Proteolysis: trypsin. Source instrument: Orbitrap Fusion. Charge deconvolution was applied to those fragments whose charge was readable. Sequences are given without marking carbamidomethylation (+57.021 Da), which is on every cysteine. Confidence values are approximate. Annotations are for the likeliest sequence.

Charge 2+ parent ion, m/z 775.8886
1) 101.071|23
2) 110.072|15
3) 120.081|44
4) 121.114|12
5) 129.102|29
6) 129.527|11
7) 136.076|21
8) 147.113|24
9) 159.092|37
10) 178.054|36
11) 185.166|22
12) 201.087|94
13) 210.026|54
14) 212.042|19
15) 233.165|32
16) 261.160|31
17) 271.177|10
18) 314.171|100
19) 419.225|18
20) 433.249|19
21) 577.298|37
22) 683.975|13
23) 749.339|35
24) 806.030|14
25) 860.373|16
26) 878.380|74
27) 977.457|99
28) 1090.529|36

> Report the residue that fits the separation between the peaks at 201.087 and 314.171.
The spacing of 113.084 matches leucine or isoleucine (L/I), whose residue mass is 113.084.

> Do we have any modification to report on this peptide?
No, nothing to report.

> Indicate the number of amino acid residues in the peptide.
16 amino acid residues.

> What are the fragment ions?
y1 = 147.113 | y5 = 419.225 | y7 = 577.298 | y9 = 749.339 | y10 = 878.380 | y11 = 977.457 | y12 = 1090.529 | b2 = 201.087 | b3 = 314.171 | y1-H2O = 129.102 | y10-H2O = 860.373 | internal LF-CO = 233.165 | internal LF = 261.160 | immonium F = 120.081

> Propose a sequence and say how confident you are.
AELFLVEGDSAGGSAK
How sure: very high, 99%
Alternative assignments: none close

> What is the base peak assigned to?
The peak at m/z 314.171 is b3: the first 3 residues (AEL), charge 1+.

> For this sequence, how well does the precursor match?
Theoretical m/z = 775.8885, thus error = +0.2 ppm.

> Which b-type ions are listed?
b2 and b3.

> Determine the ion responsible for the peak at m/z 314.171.
The peak at m/z 314.171 is assigned to b3, which represents the first 3 residues (AEL), charge 1+.